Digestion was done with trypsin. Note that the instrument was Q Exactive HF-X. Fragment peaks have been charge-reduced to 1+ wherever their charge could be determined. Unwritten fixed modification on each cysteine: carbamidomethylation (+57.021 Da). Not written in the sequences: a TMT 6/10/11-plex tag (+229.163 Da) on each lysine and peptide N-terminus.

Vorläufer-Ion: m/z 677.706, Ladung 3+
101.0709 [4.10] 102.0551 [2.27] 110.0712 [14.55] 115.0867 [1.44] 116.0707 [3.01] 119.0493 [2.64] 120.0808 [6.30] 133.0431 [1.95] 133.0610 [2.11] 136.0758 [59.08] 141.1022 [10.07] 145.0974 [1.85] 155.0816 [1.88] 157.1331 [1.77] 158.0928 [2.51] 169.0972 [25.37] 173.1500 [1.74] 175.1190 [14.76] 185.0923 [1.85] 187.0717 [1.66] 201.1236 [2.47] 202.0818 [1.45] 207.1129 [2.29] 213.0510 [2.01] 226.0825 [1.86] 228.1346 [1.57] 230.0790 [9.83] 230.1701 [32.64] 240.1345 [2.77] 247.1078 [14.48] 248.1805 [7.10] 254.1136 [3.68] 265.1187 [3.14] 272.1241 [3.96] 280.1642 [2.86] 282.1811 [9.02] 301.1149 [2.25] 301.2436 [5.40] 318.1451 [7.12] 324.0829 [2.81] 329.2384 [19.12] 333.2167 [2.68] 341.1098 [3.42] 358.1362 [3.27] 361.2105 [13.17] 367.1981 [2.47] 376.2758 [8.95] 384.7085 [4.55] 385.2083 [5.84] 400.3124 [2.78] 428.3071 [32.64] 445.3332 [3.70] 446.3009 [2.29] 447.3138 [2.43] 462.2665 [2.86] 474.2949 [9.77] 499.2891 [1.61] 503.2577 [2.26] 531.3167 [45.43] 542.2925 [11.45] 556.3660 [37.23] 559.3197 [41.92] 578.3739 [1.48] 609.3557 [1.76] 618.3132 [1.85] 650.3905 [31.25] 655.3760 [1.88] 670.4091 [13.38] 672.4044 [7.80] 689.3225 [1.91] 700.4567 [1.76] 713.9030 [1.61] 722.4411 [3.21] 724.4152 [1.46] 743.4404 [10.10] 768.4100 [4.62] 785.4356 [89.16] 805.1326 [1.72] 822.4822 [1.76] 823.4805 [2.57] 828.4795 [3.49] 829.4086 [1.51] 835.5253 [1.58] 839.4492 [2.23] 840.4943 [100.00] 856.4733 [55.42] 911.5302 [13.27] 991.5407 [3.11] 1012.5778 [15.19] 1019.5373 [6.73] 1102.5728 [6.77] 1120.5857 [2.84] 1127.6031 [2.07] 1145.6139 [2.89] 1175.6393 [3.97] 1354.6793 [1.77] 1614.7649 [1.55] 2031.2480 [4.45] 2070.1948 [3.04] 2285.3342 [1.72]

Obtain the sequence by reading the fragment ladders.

The neutral mass is 2030.096 Da for the 3+ precursor at m/z 677.706.

Beginning at water plus a proton (19.018), read the y ions from the C-terminus:
y1 175.1190: +156.1012 = R
y? 462.2665: +287.1475 = a gap, perhaps M + R
y? 559.3197: +97.0532 = P
y? 672.4044: +113.0847 = L/I
y? 743.4404: +71.0360 = A
y? 840.4943: +97.0539 = P
y? 911.5302: +71.0359 = A
y? 1012.5778: +101.0476 = T
y? 1175.6393: +163.0615 = Y
MH+ - last y ion: 855.46 = residues left unassigned

Series: b; read from: N-terminus; start: a proton (1.007):
b1 329.2384: +328.2311 = V with the terminal +229.16
b2 428.3071: +99.0687 = V
b3 556.3660: +128.0589 = Q
b4 670.4091: +114.0431 = N
b5 785.4356: +115.0265 = D
b6 856.4733: +71.0377 = A
b7 1019.5373: +163.0640 = Y
b8 1120.5857: +101.0484 = T

That gives VVQNDAYTAPALP<287.1475>R; these steps do not settle the rest. Any L could be I.

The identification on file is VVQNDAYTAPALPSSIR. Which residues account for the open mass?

SSI accounts for the 287.1475 gap (calc. 287.148).
The peptide's calculated mass is 2030.100 Da.

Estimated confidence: 0.99
Ions assigned: 175.1190 is y1, 462.2665 is y4, 559.3197 is y5, 280.1642 is y5++, 672.4044 is y6, 743.4404 is y7, 840.4943 is y8, 911.5302 is y9, 1012.5778 is y10, 1175.6393 is y11, 329.2384 is b1, 428.3071 is b2, 556.3660 is b3, 670.4091 is b4, 785.4356 is b5, 856.4733 is b6, 1019.5373 is b7, 1120.5857 is b8, 158.0928 is y1-NH3, 542.2925 is y5-NH3, 655.3760 is y6-NH3, 822.4822 is y8-H2O, 768.4100 is b5-NH3, 839.4492 is b6-NH3, 1102.5728 is b8-H2O, 301.2436 is a1, 400.3124 is a2, 828.4795 is a6, 991.5407 is a7, 141.1022 is int AP-CO, 169.0972 is int AP, 185.0923 is int PS, 187.0717 is int DA, 201.1236 is int SI, 202.0818 is int ND-CO, 228.1346 is int VQ, 230.0790 is int ND, 240.1345 is int APA, 247.1078 is int YT-H2O, 254.1136 is int PSS-H2O, 265.1187 is int YT, 272.1241 is int PSS, 282.1811 is int PAL, 301.1149 is int NDA, 358.1362 is int QND, 385.2083 is int LPSS, 101.0709 is imm. Q, 136.0758 is imm. Y, 230.1701 is cleaved tag